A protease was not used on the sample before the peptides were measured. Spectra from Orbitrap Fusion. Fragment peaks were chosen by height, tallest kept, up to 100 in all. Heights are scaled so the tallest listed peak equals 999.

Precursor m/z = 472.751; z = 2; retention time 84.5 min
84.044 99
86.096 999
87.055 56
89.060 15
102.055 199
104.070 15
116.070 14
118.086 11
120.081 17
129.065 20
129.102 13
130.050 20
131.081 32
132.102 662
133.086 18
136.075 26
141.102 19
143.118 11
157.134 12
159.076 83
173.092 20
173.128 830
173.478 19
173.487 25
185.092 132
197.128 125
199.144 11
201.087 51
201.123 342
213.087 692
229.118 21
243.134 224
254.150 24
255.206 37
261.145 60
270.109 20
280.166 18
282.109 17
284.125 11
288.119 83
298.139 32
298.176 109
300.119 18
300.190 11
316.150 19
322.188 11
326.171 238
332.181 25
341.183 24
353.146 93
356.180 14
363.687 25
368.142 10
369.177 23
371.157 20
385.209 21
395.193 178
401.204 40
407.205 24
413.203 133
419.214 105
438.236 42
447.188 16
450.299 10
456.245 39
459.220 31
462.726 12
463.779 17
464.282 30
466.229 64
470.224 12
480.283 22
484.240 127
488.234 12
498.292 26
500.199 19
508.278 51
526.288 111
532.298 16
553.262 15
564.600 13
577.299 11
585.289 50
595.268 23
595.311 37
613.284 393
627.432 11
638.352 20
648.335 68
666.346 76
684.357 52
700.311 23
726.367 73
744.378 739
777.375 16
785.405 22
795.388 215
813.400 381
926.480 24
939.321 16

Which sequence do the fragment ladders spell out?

The precursor at m/z 472.751 with charge 2+ has a neutral mass of 943.487 Da.

The y ions, taken from the C-terminus, build up from water plus a proton (19.018):
y1 132.102: +113.084 = L/I
y2 261.145: +129.043 = E
y3 332.181: +71.036 = A
y4 419.214: +87.033 = S
y5 532.298: +113.084 = L/I
y7 744.378: +212.080 = a gap (could be D + P, in either order)
Whole peptide (MH+) minus the last y ion: 200.12 = a gap (could be L/I + S, or T + V, in either order)

b series, reading in from the N-terminus, initial value a proton (1.007):
b2 201.123: +200.116 = a gap (could be L/I + S, or T + V, in either order)
b3 298.176: +97.053 = P
b4 413.203: +115.027 = D
b5 526.288: +113.085 = L/I
b7 684.357: +158.069 = a gap (could be A + S, or G + T, in either order)
b8 813.400: +129.043 = E
Gap between the last b ion and the whole peptide (MH+, less water): 113.08 = L/I

These steps get as far as [200.116]PDLSAEL, leaving the gaps open. I and L are not distinguished.

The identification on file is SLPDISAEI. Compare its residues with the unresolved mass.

Gap 200.116 -> SL (200.116)
The whole peptide comes to 943.486 Da, against 943.487 measured.

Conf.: very strong, 99%
Peak identities: 84.04 is immonium E-H2O | 86.10 is immonium L/I | 102.06 is immonium E | 131.08 is internal SA-CO | 132.10 is y1 | 159.08 is internal SA | 173.09 is internal AE-CO | 173.13 is a2 | 185.09 is internal PD-CO | 201.09 is internal AE | 201.12 is b2 | 213.09 is internal PD | 229.12 is internal DI | 243.13 is y2-H2O | 261.15 is y2 | 270.11 is internal SAE-H2O | 280.17 is b3-H2O | 288.12 is internal SAE | 298.14 is internal DIS-H2O | 298.18 is b3 | 316.15 is internal DIS | 326.17 is internal LPD | 332.18 is y3 | 385.21 is a4 | 395.19 is b4-H2O | 401.20 is y4-H2O | 413.20 is b4 | 419.21 is y4 | 484.24 is internal PDISA | 498.29 is a5 | 508.28 is b5-H2O | 526.29 is b5 | 532.30 is y5 | 595.31 is b6-H2O | 613.28 is internal PDISAE | 666.35 is b7-H2O | 684.36 is b7 | 726.37 is y7-H2O | 744.38 is y7 | 785.41 is a8 | 795.39 is b8-H2O | 813.40 is b8